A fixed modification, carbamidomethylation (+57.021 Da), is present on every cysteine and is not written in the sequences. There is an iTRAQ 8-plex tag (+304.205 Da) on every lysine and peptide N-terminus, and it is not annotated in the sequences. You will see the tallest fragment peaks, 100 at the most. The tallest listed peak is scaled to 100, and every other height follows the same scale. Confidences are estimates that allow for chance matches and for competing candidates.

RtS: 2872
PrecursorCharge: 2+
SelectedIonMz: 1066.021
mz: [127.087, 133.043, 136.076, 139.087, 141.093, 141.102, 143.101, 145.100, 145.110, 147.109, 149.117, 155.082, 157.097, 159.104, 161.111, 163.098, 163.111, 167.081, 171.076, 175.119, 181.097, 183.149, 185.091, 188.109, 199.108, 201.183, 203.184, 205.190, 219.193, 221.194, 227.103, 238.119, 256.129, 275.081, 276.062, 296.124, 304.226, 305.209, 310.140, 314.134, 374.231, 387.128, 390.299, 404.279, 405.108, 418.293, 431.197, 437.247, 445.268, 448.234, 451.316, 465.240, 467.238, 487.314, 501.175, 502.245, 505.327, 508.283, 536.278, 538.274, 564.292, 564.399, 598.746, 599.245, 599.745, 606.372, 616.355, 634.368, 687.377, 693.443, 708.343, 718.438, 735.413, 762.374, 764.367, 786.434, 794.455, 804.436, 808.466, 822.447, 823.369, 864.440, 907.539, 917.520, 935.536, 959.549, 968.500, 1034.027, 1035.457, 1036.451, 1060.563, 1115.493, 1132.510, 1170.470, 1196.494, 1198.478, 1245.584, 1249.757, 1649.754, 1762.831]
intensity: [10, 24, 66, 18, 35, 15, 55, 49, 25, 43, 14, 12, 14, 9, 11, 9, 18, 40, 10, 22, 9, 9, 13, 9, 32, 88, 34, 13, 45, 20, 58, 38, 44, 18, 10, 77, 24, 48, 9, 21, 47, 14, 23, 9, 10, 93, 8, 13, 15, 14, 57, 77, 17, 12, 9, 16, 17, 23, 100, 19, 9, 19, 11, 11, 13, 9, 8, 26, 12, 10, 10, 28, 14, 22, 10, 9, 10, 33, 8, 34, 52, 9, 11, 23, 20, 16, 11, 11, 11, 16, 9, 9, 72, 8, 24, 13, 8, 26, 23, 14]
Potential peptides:
1. ISETSLPPDM(+15.99)YECLR (almost certain, 99%)
Monoisotopic mass: 2130.0280 Da | Explained intensity: 30% | Protein match: Lumican (LUM, P51884) | Residues: 316-330 | Species: Homo sapiens | Neutral mass: 2130.027 Da
What each peak is: 133.043 (Imm-C(cam)) | 136.076 (Imm-Y) | 175.119 (y_1) | 305.209 (whole tag) | 390.299 (a_1) | 418.293 (b_1) | 431.197 (y_3-NH3) | 448.234 (y_3) | 487.314 (b_2-H2O) | 505.327 (b_2) | 598.746 (y_9++) | 599.245 (y_9++ isotope) | 599.745 (y_9++ 2nd isotope) | 606.372 (a_3) | 616.355 (b_3-H2O) | 634.368 (b_3) | 735.413 (b_4) | 794.455 (a_5) | 804.436 (b_5-H2O) | 822.447 (b_5) | 823.369 (y_6-CH4SO) | 907.539 (a_6) | 917.520 (b_6-H2O) | 935.536 (b_6) | 1035.457 (y_8-CH4SO) | 1132.510 (y_9-CH4SO) | 1196.494 (y_9) | 1245.584 (y_10-CH4SO)

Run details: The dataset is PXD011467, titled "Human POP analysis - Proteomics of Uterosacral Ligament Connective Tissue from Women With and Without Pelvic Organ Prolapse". The sample comes from Homo sapiens. The sample: material: uterosacral ligament connective tissue. Digestion was done with trypsin. Which instrument? Q Exactive.